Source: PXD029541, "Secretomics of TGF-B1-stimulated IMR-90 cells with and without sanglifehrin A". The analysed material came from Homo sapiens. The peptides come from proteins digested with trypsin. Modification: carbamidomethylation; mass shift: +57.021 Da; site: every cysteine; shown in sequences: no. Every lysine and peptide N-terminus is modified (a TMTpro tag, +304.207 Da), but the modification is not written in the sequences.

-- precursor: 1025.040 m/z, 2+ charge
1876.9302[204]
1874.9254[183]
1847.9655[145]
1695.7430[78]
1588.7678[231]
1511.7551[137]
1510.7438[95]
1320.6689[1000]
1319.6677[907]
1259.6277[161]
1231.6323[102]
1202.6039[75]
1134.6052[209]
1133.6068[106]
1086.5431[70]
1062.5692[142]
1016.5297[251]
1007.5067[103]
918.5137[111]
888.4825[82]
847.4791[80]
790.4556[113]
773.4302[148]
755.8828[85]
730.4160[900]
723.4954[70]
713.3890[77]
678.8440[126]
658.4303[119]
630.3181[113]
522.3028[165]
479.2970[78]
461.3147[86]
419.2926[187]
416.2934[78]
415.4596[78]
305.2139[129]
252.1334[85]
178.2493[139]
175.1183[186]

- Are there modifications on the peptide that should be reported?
  Yes. What should be reported: deamidation on N4.

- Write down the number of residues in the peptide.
  19 residues.

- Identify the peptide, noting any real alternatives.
  1) RGPN(+0.98)GEAGSAGPPGPPGLR (0.99)

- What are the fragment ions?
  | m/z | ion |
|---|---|
| 175.1183 | y(1) |
| 252.1334 | int GPP |
| 305.2139 | whole tag |
| 461.3147 | b(1) |
| 522.3028 | y(5)-NH3 |
| 630.3181 | b(11)++ |
| 678.8440 | b(12)++ |
| 713.3890 | b(4)-NH3 |
| 730.4160 | b(4) |
| 755.8828 | b(14)++ |
| 773.4302 | y(8)-NH3 |
| 790.4556 | y(8) |
| 847.4791 | y(9) |
| 918.5137 | y(10) |
| 1016.5297 | parent-NH3++ |
| 1062.5692 | y(12) |
| 1133.6068 | y(13) |
| 1202.6039 | b(10) |
| 1231.6323 | a(11) |
| 1259.6277 | b(11) |
| 1319.6677 | y(15) |
| 1320.6689 | y(15) iso1 |
| 1510.7438 | b(14) |
| 1511.7551 | b(14) iso1 |
| 1588.7678 | y(18) |

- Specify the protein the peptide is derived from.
  Collagen alpha-2(I) chain (COL1A2, P08123), residues 381 to 399.

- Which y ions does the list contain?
  y1, y8, y9, y10, y12, y13, y15 and y18.

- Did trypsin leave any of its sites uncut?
  1, located after R1.

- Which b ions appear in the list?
  b1, b4, b10, b11, b12 and b14.